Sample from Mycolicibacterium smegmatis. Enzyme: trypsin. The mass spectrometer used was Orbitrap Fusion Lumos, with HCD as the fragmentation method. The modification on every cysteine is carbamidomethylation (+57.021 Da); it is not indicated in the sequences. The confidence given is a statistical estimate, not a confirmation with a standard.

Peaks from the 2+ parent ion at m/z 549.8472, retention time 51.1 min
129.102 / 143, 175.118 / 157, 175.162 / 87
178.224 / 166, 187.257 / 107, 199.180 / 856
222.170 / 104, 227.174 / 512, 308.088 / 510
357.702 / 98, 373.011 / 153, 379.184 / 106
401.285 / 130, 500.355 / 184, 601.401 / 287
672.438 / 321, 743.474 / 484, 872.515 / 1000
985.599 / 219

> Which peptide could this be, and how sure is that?
1. LLEAATVLLR [0.99]

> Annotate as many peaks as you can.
[(872.52, "y8"), (199.18, "a2"), (227.17, "b2"), (743.47, "y7"), (672.44, "y6"), (601.40, "y5"), (985.60, "y9"), (500.36, "y4"), (175.12, "y1"), (401.29, "y3")]

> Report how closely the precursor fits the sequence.
A theoretical m/z of 549.8477 puts the error at -0.9 ppm.

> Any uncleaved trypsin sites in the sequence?
There are none.

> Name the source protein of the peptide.
Transcriptional regulator, TetR family protein (MSMEG_1430, A0QSC4), residues 17 to 26.